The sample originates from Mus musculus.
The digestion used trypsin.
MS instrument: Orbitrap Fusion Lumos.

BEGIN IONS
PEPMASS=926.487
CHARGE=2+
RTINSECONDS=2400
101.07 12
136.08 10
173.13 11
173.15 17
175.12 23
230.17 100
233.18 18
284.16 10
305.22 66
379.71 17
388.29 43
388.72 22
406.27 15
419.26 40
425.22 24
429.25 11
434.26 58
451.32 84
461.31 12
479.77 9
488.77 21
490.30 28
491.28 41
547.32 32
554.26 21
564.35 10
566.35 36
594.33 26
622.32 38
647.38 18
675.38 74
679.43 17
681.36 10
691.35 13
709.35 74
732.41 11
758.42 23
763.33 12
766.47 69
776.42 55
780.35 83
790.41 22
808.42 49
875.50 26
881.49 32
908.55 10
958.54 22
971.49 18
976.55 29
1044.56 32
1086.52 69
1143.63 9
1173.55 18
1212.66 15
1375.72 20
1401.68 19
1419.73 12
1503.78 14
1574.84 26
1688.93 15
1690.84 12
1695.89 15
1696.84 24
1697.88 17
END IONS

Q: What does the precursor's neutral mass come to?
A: In daltons, 1850.959, from (m/z − 1.00728) × 2.

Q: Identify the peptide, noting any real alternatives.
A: (+304.21)-EGMSVYDSLDK(+304.21) (99%)

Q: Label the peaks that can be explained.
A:
* 451.32 = y1
* 709.35 = b4
* 766.47 = y4
* 1086.52 = b7
* 305.22 = cleaved tag
* 434.26 = b1
* 808.42 = b5
* 491.28 = b2
* 622.32 = b3
* 566.35 = y2
* 1044.56 = y6
* 881.49 = y5
* 594.33 = a3
* 790.41 = b5-18
* 1173.55 = b8
* 971.49 = b6
* 679.43 = y3
* 1212.66 = y8-18
* 406.27 = a1
* 691.35 = b4-18
* 136.08 = immonium Y
* 681.36 = y9^2+
* 1143.63 = y7
Likely interfering peptide: (+304.21)-NAGQTVTIIAQYK(+304.21)PEEYSR, 3+, precursor 926.18. Ions: y1 175.12, y3 425.22, b2 490.30, b3 547.32, y4 554.26, b4 675.38, b5 776.42, b6 875.50, b7 976.55, y8 1375.72, y9 1503.78